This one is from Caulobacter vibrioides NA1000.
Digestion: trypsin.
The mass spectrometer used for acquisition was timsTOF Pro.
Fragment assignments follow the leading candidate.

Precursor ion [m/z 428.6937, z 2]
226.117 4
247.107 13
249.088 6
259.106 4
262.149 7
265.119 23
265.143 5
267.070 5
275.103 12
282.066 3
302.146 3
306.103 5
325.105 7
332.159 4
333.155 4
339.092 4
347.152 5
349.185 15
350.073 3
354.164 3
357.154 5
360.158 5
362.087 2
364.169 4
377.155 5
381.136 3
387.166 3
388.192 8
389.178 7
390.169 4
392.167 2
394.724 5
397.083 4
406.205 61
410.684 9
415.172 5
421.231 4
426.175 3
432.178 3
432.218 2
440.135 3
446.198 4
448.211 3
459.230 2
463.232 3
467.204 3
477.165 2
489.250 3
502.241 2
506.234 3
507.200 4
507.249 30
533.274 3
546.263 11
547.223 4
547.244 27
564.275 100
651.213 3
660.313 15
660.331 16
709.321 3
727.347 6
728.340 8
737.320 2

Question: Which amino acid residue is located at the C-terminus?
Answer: The residue is arginine (R).

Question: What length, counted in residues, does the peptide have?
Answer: Residue count: 8.

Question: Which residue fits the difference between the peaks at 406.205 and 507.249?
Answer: A gap of 101.044 fits threonine (T), residue mass 101.048.

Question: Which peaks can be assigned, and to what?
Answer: 262.149: y2+ | 349.185: y3+ | 406.205: y4+ | 507.249: y5+ | 564.275: y6+ | 727.347: y7+ | 364.169: y7++ | 332.159: y3-NH3+ | 388.192: y4-H2O+ | 389.178: y4-NH3+ | 489.250: y5-H2O+ | 546.263: y6-H2O+ | 547.244: y6-NH3+ | 709.321: y7-H2O+ | 275.103: b2-H2O+ | 265.119: a2+

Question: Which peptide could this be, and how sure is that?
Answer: EYGTGSSR
Estimated confidence: very strong, 99%
Alternatives: -

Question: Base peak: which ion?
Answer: You are looking at y6+ at m/z 564.275, which corresponds to the last 6 residues (GTGSSR), charge 1+.

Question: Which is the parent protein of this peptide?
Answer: Aconitate hydratase (acnA, A0A0H3CE29), residues 773 to 780.

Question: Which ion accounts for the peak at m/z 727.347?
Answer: The peak at m/z 727.347 is assigned to y7+, which represents the last 7 residues (YGTGSSR), charge 1+.

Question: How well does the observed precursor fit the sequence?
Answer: Error +0.7 ppm vs. calculated m/z 428.6934.